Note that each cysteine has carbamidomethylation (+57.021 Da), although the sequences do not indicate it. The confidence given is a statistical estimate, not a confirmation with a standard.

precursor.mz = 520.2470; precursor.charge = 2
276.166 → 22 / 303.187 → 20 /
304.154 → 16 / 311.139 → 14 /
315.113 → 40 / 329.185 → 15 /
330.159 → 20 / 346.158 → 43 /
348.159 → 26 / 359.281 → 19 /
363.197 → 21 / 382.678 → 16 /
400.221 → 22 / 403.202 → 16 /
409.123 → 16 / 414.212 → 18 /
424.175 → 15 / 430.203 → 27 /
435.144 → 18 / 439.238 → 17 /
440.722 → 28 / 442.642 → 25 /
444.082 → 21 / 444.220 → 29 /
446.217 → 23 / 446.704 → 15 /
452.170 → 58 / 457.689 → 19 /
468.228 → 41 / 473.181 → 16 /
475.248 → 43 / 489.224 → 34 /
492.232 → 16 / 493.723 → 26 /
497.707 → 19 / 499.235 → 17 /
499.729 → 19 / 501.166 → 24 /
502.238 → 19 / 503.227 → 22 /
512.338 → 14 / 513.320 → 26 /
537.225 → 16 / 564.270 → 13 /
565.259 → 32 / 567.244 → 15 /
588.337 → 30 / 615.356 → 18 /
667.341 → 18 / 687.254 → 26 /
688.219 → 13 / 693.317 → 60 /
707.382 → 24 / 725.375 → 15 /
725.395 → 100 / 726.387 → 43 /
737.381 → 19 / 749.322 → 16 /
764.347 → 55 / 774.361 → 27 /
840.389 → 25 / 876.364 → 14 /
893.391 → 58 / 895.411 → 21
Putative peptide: [Delta:H(2)C(2)]-CQHLQAEK (75%)
Labelled peaks: 475.248: y_4, 588.337: y_5, 725.395: y_6, 363.197: y_6++, 315.113: b_2, 452.170: b_3, 565.259: b_4, 693.317: b_5, 764.347: b_6, 382.678: b_6++, 893.391: b_7, 329.185: y_3-H2O, 707.382: y_6-H2O, 435.144: b_3-NH3, 876.364: b_7-NH3, 424.175: a_3

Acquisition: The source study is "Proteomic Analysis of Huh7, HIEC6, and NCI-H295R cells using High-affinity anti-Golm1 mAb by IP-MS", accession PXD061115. Sample organism: Homo sapiens. Recorded for this sample: strain: NCI-H295R; treatment: control IgG pull-down; extract: immunoprecipitation. Proteins were proteolysed with trypsin. The spectra were recorded on Bruker Daltonics timsTOF series.